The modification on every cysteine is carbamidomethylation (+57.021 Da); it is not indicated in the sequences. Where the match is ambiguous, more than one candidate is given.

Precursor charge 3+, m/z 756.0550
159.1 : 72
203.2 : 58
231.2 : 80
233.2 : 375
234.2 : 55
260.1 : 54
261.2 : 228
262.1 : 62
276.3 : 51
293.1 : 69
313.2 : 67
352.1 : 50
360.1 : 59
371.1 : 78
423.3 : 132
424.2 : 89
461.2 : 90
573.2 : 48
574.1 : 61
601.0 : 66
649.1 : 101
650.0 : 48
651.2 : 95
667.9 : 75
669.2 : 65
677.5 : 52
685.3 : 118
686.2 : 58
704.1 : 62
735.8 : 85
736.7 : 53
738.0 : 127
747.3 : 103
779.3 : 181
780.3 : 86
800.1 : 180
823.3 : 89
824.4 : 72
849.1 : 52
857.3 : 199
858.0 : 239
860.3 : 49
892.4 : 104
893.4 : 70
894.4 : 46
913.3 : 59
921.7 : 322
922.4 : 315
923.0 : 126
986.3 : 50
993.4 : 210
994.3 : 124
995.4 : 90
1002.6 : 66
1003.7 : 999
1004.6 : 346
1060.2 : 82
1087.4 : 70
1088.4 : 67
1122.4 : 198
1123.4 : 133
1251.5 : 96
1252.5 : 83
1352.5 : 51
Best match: FLYEDQTGR[Label:13C(6)15N(4)]PQPPAQPVFR[Label:13C(6)15N(4)]
Estimated probability: 0.99
Elemental formula: C91[13C]12H152N20[15N]8O29 | Calculated monoisotopic mass: 2265.1445 Da | Precursor error: -0.6 ppm | Matched intensity: 39% | Bond coverage: 9 of 18 | Residues the ladder does not order: G8-R9, P10-Q11, P12-R19
Peak labels: 233.2 is a2; 261.2 is b2; 461.2 is y8++; 574.1 is y10++; 685.3 is y12++; 735.8 is y13++; 779.3 is b6-NH3; 780.3 is b6-NH3 iso1; 800.1 is y14++; 857.3 is y15++; 922.4 is y16++; 1003.7 is y17++; 1060.2 is y18++

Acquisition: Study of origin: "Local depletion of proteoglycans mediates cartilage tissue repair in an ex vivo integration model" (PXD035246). Taxon: Sus scrofa domesticus. Porcine articular cartilage explants were injured (cut) or left uninjured and cultured to study how damaged cartilage surfaces integrate. Newly synthesized proteins were labelled by pulsed SILAC (heavy arginine and lysine for 7 days after a light pre-culture) and the integration tissue was analysed by proteomics. Sample details: material: articular cartilage explant; medium: SILAC DMEM with 10% dialyzed FBS, heavy arginine and lysine. Cleavage enzyme: trypsin. Instrument: Orbitrap Fusion Lumos; fragmentation: HCD. Expect fragment mass errors of up to 0.5 m/z.